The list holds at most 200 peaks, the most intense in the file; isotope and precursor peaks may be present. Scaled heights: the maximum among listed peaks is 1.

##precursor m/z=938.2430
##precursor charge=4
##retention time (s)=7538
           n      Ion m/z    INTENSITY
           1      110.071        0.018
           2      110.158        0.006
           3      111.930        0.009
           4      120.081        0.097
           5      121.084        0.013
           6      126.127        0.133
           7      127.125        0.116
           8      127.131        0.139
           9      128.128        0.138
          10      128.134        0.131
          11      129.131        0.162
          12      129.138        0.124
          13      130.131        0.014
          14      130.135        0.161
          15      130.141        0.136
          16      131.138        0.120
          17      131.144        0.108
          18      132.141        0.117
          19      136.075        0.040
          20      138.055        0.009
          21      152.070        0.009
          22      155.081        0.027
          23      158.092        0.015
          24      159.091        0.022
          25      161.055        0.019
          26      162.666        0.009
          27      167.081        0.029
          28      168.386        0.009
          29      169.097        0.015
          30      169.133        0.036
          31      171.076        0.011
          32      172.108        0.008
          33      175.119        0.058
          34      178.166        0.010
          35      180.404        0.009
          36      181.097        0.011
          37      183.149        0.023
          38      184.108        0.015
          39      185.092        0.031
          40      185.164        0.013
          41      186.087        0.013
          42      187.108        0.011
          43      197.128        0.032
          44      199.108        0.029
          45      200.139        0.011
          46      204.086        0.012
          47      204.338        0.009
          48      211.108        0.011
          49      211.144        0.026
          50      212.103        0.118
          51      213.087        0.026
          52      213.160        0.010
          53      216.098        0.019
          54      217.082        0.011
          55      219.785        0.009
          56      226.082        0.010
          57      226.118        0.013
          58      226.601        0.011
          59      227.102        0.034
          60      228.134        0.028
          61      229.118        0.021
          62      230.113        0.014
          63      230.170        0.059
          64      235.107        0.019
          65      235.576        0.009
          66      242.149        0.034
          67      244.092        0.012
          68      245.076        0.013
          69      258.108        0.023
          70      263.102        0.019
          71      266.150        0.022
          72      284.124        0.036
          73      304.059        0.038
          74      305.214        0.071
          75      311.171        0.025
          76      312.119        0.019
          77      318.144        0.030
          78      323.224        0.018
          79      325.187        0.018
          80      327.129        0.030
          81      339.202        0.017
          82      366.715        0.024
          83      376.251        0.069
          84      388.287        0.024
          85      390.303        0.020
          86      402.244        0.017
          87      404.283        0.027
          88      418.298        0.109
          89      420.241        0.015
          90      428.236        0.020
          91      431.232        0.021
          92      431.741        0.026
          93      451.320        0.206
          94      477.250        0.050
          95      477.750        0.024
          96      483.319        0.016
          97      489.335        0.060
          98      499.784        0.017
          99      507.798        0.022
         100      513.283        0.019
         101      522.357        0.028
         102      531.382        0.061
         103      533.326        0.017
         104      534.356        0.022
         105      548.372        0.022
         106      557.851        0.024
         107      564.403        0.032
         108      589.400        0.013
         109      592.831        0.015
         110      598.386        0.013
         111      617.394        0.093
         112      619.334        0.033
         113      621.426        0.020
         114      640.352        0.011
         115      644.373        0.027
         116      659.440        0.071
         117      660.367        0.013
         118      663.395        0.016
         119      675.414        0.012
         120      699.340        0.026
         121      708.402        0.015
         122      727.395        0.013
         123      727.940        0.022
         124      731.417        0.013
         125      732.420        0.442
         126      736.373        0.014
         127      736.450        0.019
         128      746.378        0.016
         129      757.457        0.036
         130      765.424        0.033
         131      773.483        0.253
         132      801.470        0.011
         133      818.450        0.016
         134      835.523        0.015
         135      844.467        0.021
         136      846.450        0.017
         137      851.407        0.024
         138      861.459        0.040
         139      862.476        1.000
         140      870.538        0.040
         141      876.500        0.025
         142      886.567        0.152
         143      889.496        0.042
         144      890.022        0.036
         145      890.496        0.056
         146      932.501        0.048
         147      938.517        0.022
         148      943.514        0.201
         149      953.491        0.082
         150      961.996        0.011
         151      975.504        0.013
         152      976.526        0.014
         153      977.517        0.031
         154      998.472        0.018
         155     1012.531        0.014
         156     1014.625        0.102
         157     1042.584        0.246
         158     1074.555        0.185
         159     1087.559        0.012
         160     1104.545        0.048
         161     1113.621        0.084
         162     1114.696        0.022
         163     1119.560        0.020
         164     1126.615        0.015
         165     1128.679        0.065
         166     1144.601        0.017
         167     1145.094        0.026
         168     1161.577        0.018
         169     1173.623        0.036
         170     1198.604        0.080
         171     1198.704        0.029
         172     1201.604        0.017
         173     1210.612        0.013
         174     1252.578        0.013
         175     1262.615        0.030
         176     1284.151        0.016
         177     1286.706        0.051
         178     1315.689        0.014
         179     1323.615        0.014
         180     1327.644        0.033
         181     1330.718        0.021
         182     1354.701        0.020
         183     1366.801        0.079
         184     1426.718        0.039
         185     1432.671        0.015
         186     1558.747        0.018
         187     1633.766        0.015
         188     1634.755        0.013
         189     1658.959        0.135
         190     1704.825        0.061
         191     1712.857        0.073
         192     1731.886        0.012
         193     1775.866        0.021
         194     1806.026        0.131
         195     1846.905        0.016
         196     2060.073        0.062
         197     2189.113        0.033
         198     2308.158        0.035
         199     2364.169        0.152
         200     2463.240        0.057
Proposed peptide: [+304.2071]-ALQDPNVAAFMVEPIQGEAGVIVPDPGYLTGVR plus a sodium ion in place of a proton (+21.982 Da), site not determined
ID confidence: good
Lower-ranked matches: -
From protein: Ornithine aminotransferase, mitochondrial (Oat, P29758)
Organism: Mus musculus
Precursor neutral mass: 3748.943 Da
Assignments: [(120.08, "Imm-F"), (121.08, "Imm-F isotope"), (126.13, "tag reporter"), (127.13, "tag reporter"), (127.13, "tag reporter"), (128.13, "tag reporter"), (128.13, "tag reporter"), (129.13, "tag reporter"), (129.14, "tag reporter"), (130.13, "tag reporter"), (130.14, "tag reporter"), (130.14, "tag reporter"), (131.14, "tag reporter"), (131.14, "tag reporter"), (132.14, "tag reporter"), (136.08, "Imm-Y"), (155.08, "internal PG"), (158.09, "y1-NH3"), (169.13, "internal VP-CO"), (175.12, "y1"), (183.15, "internal PI-CO"), (184.11, "internal PN-CO"), (185.09, "internal DP-CO"), (185.16, "internal VI-CO"), (186.09, "internal QG"), (197.13, "internal VP"), (199.11, "internal EP-CO"), (211.11, "internal VE-H2O"), (211.14, "internal PI"), (212.10, "internal PN"), (213.09, "internal DP"), (213.16, "internal VI"), (216.10, "internal QD-CO"), (227.10, "internal EP"), (228.13, "internal AGV"), (229.12, "internal VE"), (242.15, "internal LQ"), (244.09, "internal QD"), (305.21, "tag ion"), (311.17, "internal PNV"), (318.14, "internal PGY"), (327.13, "internal DPN"), (339.20, "internal PIQ"), (376.25, "b1"), (431.23, "internal PGYL"), (431.74, "y8^2+"), (489.34, "b2"), (589.40, "a3"), (617.39, "b3"), (708.40, "y6"), (732.42, "b4"), (765.42, "y7"), (844.47, "y8-H2O"), (862.48, "y8"), (943.51, "b6"), (1042.58, "b7"), (1074.56, "y10"), (1113.62, "b8"), (1144.60, "y22^2+"), (1145.09, "y22^2+ isotope"), (1173.62, "y11"), (1201.60, "y23-NH3^2+"), (1286.71, "y12"), (2060.07, "y20"), (2189.11, "y21"), (2308.16, "b19")]

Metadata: The biological source of the sample is Mus musculus. Sample conditions: material: chondrocytes; extract: total protein (unenriched); fraction: 04. Digestion: trypsin. Which instrument? Orbitrap Fusion Lumos.